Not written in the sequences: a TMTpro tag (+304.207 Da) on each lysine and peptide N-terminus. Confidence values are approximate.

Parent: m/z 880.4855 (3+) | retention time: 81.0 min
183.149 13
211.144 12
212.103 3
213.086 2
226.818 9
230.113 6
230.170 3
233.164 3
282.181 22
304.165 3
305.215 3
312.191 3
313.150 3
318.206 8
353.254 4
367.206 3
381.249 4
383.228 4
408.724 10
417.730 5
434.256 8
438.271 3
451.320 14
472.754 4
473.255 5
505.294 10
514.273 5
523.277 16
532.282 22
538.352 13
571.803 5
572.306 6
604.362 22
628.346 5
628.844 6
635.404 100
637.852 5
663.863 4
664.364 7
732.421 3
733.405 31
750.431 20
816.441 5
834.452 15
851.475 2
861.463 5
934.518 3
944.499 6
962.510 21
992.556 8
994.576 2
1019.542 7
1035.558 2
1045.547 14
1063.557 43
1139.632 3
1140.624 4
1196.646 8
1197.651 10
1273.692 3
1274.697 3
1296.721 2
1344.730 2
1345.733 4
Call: EAVETQTPIAVGFIEDPSK
Estimated confidence: almost certain
Modifications: only the fixed ones
Monoisotopic mass: 2638.4351 Da
Explained intensity: 76%
Bond coverage: 16 of 18
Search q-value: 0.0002
Protein match: ATP-dependent protease La domain protein (lon, Q6ML08)
Neutral mass: 2638.435 Da
Residues whose order the peaks leave open: P8-I9, I14-E15
Peak annotations: y1 (451.320), y2 (538.352), y3 (635.404), y3(2+) (318.206), y4 (750.431), y6 (992.556), y7 (1139.632), y8 (1196.646), b1 (434.256), b2 (505.294), b3 (604.362), b4 (733.405), b5 (834.452), b6 (962.510), b7 (1063.557), b9 (1273.692), b10 (1344.730), y4-H2O (732.421), y4-NH3(2+) (367.206), y5-H2O (861.463), b5-H2O (816.441), b6-H2O (944.499), b7-H2O (1045.547), a6 (934.518), a7 (1035.558), internal-PI-CO (183.149), internal-PI (211.144), internal-TQ-H2O (212.103), internal-DP (213.086), internal-TQ (230.113), internal-PIA (282.181), internal-VGF (304.165), internal-TPI (312.191), internal-PIAV (381.249), internal-TPIA (383.228), internal-PIAVG (438.271), cleaved tag (305.215), y8 M+1 (1197.651), b9 M+1 (1274.697), b10 M+1 (1345.733)

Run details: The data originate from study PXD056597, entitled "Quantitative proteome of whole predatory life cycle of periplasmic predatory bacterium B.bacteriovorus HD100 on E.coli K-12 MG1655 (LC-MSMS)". The sample originates from Bdellovibrio bacteriovorus HD100. Proteolysis was carried out with trypsin. Instrument for these spectra: Orbitrap Fusion Lumos.